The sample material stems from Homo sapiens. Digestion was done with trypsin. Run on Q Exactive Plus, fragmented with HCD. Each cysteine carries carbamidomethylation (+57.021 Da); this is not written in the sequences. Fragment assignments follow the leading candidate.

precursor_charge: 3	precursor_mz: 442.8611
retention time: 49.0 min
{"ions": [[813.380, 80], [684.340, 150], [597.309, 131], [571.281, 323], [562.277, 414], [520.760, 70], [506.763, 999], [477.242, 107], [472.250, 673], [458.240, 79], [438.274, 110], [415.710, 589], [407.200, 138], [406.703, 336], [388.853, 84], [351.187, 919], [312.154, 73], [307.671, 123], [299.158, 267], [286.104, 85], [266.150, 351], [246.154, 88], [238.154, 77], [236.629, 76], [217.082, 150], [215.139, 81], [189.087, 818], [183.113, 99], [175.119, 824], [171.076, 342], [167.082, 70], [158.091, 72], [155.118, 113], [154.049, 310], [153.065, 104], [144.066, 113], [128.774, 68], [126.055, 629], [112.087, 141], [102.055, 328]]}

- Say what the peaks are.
  506.76 is y(9)-H3PO4 2+ | 351.19 is y(6) 2+ | 175.12 is y(1) | 189.09 is a(2) | 472.25 is y(8) 2+ | 415.71 is y(7) 2+ | 406.70 is y(7)-H2O 2+ | 102.06 is imm E | 571.28 is y(10)-H3PO4 2+ | 299.16 is y(5)-NH3 2+ | 217.08 is b(2) | 684.34 is y(6)-NH3 | 112.09 is imm R-NH3 | 407.20 is y(7)-NH3 2+ | 597.31 is y(5)-NH3 | 307.67 is y(5) 2+ | 286.10 is b(3)-H3PO4 | 813.38 is y(7)-NH3 | 158.09 is y(1)-NH3

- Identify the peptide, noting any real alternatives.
  SES[+79.9663]LESPRGER (secure)

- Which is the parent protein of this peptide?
  Rho guanine nucleotide exchange factor 2 (ARHGEF2, Q92974), residues 643 to 653.

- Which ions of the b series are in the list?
  b2.

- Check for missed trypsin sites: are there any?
  Yes, 1; the enzyme did not cut after R8.